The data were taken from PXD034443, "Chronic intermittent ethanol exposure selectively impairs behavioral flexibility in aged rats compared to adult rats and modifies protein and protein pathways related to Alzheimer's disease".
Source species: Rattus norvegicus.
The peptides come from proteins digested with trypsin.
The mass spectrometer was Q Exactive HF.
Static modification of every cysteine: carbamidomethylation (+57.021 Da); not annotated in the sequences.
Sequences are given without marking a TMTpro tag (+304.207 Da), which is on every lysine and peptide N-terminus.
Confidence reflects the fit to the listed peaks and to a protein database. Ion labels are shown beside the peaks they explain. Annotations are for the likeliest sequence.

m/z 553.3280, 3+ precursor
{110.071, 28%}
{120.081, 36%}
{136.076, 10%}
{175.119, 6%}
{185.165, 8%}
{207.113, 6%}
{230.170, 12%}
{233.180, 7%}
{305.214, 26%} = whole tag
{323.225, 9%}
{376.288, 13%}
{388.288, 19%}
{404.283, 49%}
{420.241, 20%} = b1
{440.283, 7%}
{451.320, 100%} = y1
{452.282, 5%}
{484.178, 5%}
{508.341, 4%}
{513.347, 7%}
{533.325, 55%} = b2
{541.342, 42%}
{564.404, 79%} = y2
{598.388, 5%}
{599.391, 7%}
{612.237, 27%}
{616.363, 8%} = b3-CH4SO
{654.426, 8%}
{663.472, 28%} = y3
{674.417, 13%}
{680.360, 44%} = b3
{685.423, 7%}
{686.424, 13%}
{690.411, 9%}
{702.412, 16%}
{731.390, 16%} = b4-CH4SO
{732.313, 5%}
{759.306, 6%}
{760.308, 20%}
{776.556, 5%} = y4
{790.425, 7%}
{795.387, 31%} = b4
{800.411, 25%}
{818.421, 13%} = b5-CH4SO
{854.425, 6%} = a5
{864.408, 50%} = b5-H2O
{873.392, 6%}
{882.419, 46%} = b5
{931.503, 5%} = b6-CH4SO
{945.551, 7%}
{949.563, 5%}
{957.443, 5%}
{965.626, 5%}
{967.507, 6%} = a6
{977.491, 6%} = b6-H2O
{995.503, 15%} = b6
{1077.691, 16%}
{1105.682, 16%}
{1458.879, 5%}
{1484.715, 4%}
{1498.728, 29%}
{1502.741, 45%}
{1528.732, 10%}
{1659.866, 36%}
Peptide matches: {"DIM[Oxidation]DSLVLK": "99%"}
Monoisotopic mass: 1656.9617 Da
Precursor mass error: +0.3 ppm
Share of listed intensity explained: 47%
Bond coverage: 8 of 8
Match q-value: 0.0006
Protein match: Leucine rich repeat containing 47 (Lrrc47, F1LT49)
Residues: 513-521
Neutral mass: 1656.962 Da
Residues whose order the peaks leave open: none